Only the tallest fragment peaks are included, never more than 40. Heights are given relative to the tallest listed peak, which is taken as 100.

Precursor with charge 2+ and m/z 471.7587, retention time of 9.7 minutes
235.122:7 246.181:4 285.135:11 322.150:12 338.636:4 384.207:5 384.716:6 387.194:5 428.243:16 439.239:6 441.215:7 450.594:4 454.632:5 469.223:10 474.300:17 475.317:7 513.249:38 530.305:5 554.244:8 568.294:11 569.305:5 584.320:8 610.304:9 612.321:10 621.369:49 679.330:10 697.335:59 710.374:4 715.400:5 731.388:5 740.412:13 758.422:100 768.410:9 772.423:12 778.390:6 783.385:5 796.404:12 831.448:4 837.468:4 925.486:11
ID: SPHFVEVK
ID confidence: very strong
Precursor mass error: +6.1 ppm
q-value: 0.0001
Observed mass: 941.503 Da
Fragment ions:
y6: 758.422
b6: 697.335
y5: 621.369
internal HFVE: 513.249
y4: 474.300
y7²⁺: 428.243
y6-H2O: 740.412
b3: 322.150
b7: 796.404
internal HF: 285.135
b5: 568.294
b4: 469.223
b6-H2O: 679.330
a7: 768.410
internal PHFVE: 610.304
internal PH: 235.122
b7-H2O: 778.390
internal HFV: 384.207
y7-H2O: 837.468
y2: 246.181

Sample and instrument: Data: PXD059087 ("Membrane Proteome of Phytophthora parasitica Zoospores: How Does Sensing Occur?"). The sample analysed here came from Phytophthora nicotianae. Enzyme: trypsin. The mass spectrometer used for acquisition was timsTOF Pro.